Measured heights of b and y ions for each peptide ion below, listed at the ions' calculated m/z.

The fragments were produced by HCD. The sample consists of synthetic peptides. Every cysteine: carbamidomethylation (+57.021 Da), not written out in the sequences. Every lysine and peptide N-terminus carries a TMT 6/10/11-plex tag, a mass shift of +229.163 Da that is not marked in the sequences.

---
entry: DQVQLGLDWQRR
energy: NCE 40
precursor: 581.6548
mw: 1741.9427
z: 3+
mz: [175.1190,323.1826,331.2201,345.1971,380.6961,459.2786,465.7488,473.2557,522.2909,586.3202,635.8544,645.3580,699.8837,700.3827,760.3849,784.9228,813.4668,870.4882,873.4689,930.4904,983.5723,1043.5745,1098.5992,1412.7372]
I: [72,70,3,35,4,4,3,100,6,5,3,14,17,63,6,10,10,23,8,5,7,3,10,2]
annotation: ["y1","y4^2","y2","b1","y5^2","y3","y7^2","b2","y8^2","y9^2","y10^2","y4","y11^2","b4","y5","b11^2","b5","b6","y6","y7","b7","y8","b8","b10"]

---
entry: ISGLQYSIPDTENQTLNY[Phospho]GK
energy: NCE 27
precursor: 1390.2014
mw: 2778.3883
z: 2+
mz: [343.2543,376.2757,430.2863,433.2972,600.3918,676.3268,728.4504,790.3698,891.5137,903.4539,978.5458,1004.5015,1091.6299,1246.6030,1303.7096,1375.6456,1476.6934,1533.7998,1688.7731,1801.8571,1888.8892]
I: [12,9,3,9,11,8,18,14,16,5,20,9,100,5,22,4,22,6,61,4,5]
annotation: ["b1","y1","b2","y2","b4","y3","b5","y4","b6","y5","b7","y6","b8","y8","b10","y9","y10","b12","y12","y13","y14"]

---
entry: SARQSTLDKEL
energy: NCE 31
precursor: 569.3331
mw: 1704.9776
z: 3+
mz: [132.1019,272.6739,317.2022,336.7032,380.2192,388.2393,423.7603,430.7430,474.2842,487.2850,544.7985,618.4024,695.3986,733.4293,846.5134,947.5611,1034.5931,1088.5897,1162.6517]
I: [1,17,2,6,5,2,1,6,1,9,100,40,2,12,6,2,2,1,2]
annotation: ["y1","b3^2","b1","b4^2","b5^2","b2","y5^2","b6^2","y6^2","b7^2","b8^2","y3","y10^2","y4","y5","y6","y7","b8","y8"]

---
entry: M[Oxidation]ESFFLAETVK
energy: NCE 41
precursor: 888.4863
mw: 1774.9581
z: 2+
mz: [376.2757,377.2056,475.3441,506.2482,576.3918,593.2802,705.4344,740.3486,776.4716,887.4171,889.5556,1000.5011,1036.6240,1071.5382,1183.6924,1270.7245,1399.7671]
I: [100,8,36,5,42,6,23,7,31,6,15,2,9,1,5,4,2]
annotation: ["y1","b1","y2","b2","y3","b3","y4","b4","y5","b5","y6","b6","y7","b7","y8","y9","y10"]

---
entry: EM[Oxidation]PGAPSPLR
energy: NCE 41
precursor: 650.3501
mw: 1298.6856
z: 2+
mz: [175.1190,288.2030,359.2128,385.2558,397.7296,472.2878,506.2482,569.3406,640.3777,660.3224,697.3992,731.3596,794.4519,915.4443,941.4873,1125.5812]
I: [92,4,100,23,2,4,18,34,18,7,13,20,98,8,2,2]
annotation: ["y1","y2","b1","y3","y8^2","y4","b2","y5","y6","b4","y7","b5","y8","b7","y9","b9"]

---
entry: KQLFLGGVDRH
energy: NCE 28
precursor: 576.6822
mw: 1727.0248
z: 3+
mz: [156.0768,294.2177,312.1779,358.2470,414.7890,488.3232,544.8652,573.3760,601.8867,640.3162,651.4209,708.9344,753.4002,900.4686]
I: [100,17,50,33,58,67,58,17,25,25,17,75,17,17]
annotation: ["y1","b1^2","y2","b2^2","b3^2","b4^2","b5^2","b6^2","b7^2","y6","b8^2","b9^2","y7","y8"]

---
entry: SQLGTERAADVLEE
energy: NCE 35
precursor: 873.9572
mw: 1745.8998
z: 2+
mz: [148.0604,317.2022,445.2608,501.2825,536.8011,558.3448,572.3196,615.3663,629.8331,679.3673,716.4140,735.9093,800.4306,845.4566,902.4578,1189.5696,1258.6589,1302.6536,1430.7122]
I: [3,9,12,6,2,9,3,3,100,20,5,18,30,9,6,6,3,3,2]
annotation: ["y1","b1","b2","b7^2","b8^2","b3","b9^2","b4","b10^2","b11^2","b5","b12^2","b13^2","b6","y8","y11","b10","y12","y13"]

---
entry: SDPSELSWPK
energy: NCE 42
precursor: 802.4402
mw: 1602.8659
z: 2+
mz: [317.2022,376.2757,432.2292,473.3285,529.2819,616.3140,659.4078,745.3566,746.4398,858.4406,945.4727,1131.5520,1172.6512]
I: [21,21,100,84,2,6,6,24,3,10,8,1,2]
annotation: ["b1","y1","b2","y2","b3","b4","y3","b5","y4","b6","b7","b8","y8"]

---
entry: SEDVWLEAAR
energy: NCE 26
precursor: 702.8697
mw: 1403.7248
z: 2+
mz: [175.1190,317.1932,561.2718,844.4676,1088.5371]
I: [50,50,100,100,50]
annotation: ["y1","y3","b3","y7","y9"]